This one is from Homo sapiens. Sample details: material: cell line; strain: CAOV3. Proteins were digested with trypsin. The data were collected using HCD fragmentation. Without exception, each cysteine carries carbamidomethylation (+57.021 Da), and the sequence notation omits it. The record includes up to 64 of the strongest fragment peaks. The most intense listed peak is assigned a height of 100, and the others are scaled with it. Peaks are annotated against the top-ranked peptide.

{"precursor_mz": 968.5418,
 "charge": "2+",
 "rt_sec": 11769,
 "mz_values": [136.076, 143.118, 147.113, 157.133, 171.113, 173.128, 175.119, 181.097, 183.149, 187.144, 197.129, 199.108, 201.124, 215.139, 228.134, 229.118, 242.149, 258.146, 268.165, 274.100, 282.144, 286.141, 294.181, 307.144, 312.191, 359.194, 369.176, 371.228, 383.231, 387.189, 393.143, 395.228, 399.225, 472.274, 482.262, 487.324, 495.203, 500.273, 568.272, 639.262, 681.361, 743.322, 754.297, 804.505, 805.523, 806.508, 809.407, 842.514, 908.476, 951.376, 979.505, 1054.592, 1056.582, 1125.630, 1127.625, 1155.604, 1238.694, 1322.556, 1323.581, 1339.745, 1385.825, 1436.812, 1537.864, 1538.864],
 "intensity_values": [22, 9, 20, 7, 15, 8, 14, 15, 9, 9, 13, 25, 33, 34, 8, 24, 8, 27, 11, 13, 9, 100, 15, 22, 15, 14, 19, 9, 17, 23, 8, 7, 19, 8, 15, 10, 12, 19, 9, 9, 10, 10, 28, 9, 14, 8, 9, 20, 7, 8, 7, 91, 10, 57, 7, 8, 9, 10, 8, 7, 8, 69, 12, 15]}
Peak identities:
143.118 → int(GL-CO)
147.113 → y1
171.113 → int(GL)
181.097 → int(TP-H2O)
187.144 → int(IT-CO)
197.129 → int(IT-H2O)
199.108 → int(TP)
215.139 → int(IT)
228.134 → int(QV)
242.149 → int(LQ)
258.146 → a3
286.141 → b3
294.181 → int(ITP-H2O)
312.191 → int(ITP)
371.228 → a4
383.231 → int(PTIA)
399.225 → b4
482.262 → b5-H2O
487.324 → y4
500.273 → b5
568.272 → int(PN(deam)GAQV)
842.514 → y8
1054.592 → y10
1125.630 → y11
1436.812 → y14
1537.864 → y15
1538.864 → y15+i
Leading candidate: DGLITPTIAPN(deam)GAQVLQVK, high
Elemental formula: C86H146N22O28
Precursor mass error: +0.7 ppm
Intensity explained: 60%
Cleavages seen: 8 of 18
Taxon: Homo sapiens
Residues the ladder does not order: D1-L3, P6-I8, P10-N11, G12-V15, L16-V18